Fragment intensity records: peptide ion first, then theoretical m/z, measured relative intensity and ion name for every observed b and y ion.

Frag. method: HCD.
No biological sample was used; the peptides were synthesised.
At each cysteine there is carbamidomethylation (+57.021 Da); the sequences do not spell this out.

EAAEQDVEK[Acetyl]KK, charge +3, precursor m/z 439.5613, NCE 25
147.1128 3 y1
201.0870 20 b2
223.1603 2 y3^2+
275.2078 2 y2
287.6816 2 y4^2+
337.2158 15 y5^2+
394.7292 25 y6^2+
445.3133 5 y3
458.7585 61 y7^2+
523.2798 65 y8^2+
558.7984 100 y9^2+
574.3559 8 y4
594.3170 10 y10^2+
673.4243 5 y5
788.4512 6 y6
916.5098 2 y7

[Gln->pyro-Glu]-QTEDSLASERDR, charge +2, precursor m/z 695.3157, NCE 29
175.1190 24 y1
213.0870 1 b2
290.1459 3 y2
342.1296 3 b3
367.1830 2 y6^2+
423.7250 3 y7^2+
446.2470 4 y3
457.1565 6 b4
467.2411 100 y8^2+
524.7545 13 y9^2+
544.1885 11 b5
589.2758 2 y10^2+
657.2726 2 b6
662.3217 2 y5
728.3098 2 b7
733.3588 3 y6
1215.5125 13 b11

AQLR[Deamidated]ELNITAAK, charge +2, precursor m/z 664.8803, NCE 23
147.1128 8 y1
200.1030 100 b2
218.1499 12 y2
289.1870 15 y3
313.1870 41 b3
390.2347 24 y4
470.2722 8 b4
503.3188 8 y5
508.7904 5 y9^2+
556.3090 3 b10^2+
565.3324 67 y10^2+
599.3148 5 b5
617.3617 27 y6
629.3617 7 y11^2+
712.3988 3 b6
730.4457 30 y7
826.4418 2 b7
859.4883 79 y8
939.5258 5 b8
1016.5735 37 y9
1040.5735 3 b9
1111.6106 2 b10
1129.6576 46 y10
1182.6477 2 b11

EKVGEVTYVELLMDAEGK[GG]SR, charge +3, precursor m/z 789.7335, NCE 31
175.1190 6 y1
258.1448 4 b2
262.1510 13 y2
281.1588 1 y4^2+
357.2133 11 b3
438.7121 4 y7^2+
453.7320 3 b8^2+
503.2662 4 b9^2+
543.2773 4 b5
560.7744 6 y9^2+
561.3104 55 y4
567.7875 14 b10^2+
617.3165 3 y10^2+
624.3295 18 b11^2+
642.3457 5 b6
690.3529 44 y5
743.3934 9 b7
746.3918 2 b13^2+
761.3900 53 y6
803.9053 3 b14^2+
876.4170 99 y7
906.4567 14 b8
1005.5251 12 b9
1007.4575 100 y8
1055.5278 2 y18^2+
1120.5415 32 y9
1134.5677 34 b10
1233.6256 10 y10
1247.6519 22 b11
1360.7358 8 b12
1362.6682 9 y11
1461.7366 3 y12

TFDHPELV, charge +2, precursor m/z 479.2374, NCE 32
118.0863 81 y1
231.1703 22 y2
249.1234 14 b2
364.1503 23 b3
457.2657 47 y4
501.2092 64 b4
598.2620 14 b5
709.3515 22 y6
727.3046 100 b6
840.3887 31 b7
856.4199 14 y7